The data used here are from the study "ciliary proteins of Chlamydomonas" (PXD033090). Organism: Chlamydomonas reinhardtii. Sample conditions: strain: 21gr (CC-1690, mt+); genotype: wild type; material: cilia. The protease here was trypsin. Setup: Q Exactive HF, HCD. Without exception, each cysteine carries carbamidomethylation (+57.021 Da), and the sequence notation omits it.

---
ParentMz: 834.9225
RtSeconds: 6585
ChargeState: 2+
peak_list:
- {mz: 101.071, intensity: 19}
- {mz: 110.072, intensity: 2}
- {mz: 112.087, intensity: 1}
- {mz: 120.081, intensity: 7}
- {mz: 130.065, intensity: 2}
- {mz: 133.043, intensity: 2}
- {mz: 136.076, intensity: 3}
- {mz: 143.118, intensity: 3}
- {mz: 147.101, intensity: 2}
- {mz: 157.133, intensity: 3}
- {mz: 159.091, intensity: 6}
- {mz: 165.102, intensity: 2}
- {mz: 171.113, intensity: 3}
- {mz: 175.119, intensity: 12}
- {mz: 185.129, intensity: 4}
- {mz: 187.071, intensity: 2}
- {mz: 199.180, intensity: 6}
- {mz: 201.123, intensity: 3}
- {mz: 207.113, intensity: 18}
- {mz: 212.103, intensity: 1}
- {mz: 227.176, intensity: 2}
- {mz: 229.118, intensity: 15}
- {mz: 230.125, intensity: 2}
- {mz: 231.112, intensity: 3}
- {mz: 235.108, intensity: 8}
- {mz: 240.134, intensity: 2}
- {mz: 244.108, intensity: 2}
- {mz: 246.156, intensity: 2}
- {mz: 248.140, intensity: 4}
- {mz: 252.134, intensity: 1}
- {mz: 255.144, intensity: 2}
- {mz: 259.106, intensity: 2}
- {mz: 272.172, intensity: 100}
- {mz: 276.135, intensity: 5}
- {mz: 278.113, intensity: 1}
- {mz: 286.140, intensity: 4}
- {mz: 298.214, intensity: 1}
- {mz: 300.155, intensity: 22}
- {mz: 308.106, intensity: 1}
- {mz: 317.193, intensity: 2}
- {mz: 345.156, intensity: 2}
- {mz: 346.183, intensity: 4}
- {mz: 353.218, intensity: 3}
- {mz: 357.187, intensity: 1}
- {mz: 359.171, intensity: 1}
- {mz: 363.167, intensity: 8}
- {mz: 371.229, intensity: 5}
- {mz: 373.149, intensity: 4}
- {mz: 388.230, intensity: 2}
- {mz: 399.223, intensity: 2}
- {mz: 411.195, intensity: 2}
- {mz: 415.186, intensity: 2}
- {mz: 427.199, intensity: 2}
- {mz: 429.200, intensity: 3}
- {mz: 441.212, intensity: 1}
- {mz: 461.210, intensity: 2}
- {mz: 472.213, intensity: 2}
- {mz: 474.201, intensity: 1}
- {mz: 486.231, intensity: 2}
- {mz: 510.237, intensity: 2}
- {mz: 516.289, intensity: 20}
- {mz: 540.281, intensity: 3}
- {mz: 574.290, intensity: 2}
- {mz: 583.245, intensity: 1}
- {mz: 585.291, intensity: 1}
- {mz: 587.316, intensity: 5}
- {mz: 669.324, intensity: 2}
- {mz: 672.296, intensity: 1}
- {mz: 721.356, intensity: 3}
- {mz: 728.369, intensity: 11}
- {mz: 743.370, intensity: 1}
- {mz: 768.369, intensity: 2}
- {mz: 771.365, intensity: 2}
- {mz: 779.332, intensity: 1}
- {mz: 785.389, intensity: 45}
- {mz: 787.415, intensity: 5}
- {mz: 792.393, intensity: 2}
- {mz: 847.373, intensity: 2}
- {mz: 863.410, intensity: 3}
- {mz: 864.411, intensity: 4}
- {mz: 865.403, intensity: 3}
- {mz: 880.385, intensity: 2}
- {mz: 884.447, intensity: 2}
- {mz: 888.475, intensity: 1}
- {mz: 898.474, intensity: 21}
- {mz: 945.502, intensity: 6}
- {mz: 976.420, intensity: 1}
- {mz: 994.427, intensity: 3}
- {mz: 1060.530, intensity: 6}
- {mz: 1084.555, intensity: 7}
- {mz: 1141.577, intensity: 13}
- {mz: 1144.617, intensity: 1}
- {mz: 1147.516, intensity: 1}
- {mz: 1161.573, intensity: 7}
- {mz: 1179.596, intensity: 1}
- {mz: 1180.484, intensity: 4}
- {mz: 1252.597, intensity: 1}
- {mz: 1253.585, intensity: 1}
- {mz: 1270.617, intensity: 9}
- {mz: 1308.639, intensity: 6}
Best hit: LDAVEGWLGPDGAAAAR - 99%
Formula: C73H113N21O24
Monoisotopic mass: 1667.8267 Da
Explained intensity: 40%
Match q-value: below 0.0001
Organism: Chlamydomonas reinhardtii
Precursor neutral mass: 1667.830 Da
Stretches of unproven order: L1-D2, P10-D11, G12-A13
Peak assignments: 112.087 = imm(R-NH3) | 159.091 = imm(W) | 175.119 = y1 | 201.123 = a2 | 229.118 = b2 | 246.156 = y2 | 286.140 = internal-DAV | 300.155 = b3 | 317.193 = y3 | 371.229 = a4 | 373.149 = internal-EGW | 388.230 = y4 | 399.223 = b4 | 415.186 = internal-DAVE | 486.231 = internal-EGWL | 516.289 = y6 | 585.291 = b6 | 728.369 = y8 | 743.370 = a7 | 768.369 = y9-NH3 | 771.365 = b7 | 785.389 = y9 | 884.447 = b8 | 898.474 = y10 | 1084.555 = y11 | 1141.577 = y12 | 1252.597 = y13-H2O | 1253.585 = y13-NH3 | 1270.617 = y13
Likely also present: LLASVNHPNVVCYNEAFLDGNR (3+), giving 227.176 = b2 | 298.214 = b3 | 346.183 = y3 | 461.210 = y4 | 574.290 = y5